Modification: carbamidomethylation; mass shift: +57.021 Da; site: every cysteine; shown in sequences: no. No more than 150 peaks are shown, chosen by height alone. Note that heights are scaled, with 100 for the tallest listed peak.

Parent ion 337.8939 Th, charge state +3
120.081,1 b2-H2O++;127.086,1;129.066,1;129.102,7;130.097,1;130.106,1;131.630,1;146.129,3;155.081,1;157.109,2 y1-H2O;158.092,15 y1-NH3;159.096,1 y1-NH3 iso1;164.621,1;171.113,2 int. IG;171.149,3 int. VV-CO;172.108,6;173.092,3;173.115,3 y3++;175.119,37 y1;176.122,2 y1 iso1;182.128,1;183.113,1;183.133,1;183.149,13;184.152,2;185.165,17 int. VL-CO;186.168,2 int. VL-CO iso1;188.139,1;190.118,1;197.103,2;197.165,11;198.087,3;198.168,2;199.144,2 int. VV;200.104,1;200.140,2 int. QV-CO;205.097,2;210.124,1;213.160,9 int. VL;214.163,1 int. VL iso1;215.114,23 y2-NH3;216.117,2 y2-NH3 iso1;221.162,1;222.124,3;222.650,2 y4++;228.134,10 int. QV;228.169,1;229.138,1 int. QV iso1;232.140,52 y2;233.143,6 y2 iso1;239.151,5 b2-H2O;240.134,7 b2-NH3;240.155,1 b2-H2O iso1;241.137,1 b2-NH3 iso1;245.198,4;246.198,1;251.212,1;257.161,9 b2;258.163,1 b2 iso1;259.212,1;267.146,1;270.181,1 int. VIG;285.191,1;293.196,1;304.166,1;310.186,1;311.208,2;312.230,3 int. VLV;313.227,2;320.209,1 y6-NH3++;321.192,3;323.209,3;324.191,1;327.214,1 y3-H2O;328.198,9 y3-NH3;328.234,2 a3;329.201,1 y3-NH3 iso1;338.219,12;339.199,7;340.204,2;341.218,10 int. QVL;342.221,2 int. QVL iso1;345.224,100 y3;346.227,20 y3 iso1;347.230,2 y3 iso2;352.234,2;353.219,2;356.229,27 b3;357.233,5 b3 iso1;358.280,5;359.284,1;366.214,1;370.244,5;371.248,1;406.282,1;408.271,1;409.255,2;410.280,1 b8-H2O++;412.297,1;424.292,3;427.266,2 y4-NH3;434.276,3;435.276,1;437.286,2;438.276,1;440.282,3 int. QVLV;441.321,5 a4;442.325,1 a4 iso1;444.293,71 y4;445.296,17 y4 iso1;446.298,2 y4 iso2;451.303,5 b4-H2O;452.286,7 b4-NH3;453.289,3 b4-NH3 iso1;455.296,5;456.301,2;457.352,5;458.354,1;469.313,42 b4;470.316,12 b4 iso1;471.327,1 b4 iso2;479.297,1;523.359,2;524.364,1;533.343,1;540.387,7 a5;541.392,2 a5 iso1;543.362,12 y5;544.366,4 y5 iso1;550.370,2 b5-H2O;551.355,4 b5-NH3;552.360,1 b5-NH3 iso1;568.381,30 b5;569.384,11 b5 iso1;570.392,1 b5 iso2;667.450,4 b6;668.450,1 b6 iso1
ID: KQVLVVIGR, 99%
PTMs: none
Elemental formula: C46H86N14O11
Matched intensity: 81%
Bond coverage: 7 of 8
Protein match: Large ribosomal subunit protein uL4 (rplD, P9WH85)
Measured neutral mass: 1010.660 Da
Residues the ladder does not order: K1-Q2

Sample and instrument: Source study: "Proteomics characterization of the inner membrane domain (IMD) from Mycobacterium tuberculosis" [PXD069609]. Sample organism: Mycobacterium tuberculosis TBR27. Experimental condition: material: inner membrane domain fraction; medium: Middlebrook 7H9 with OADC. Protein digestion was performed with trypsin. For these measurements the instrument was Q Exactive.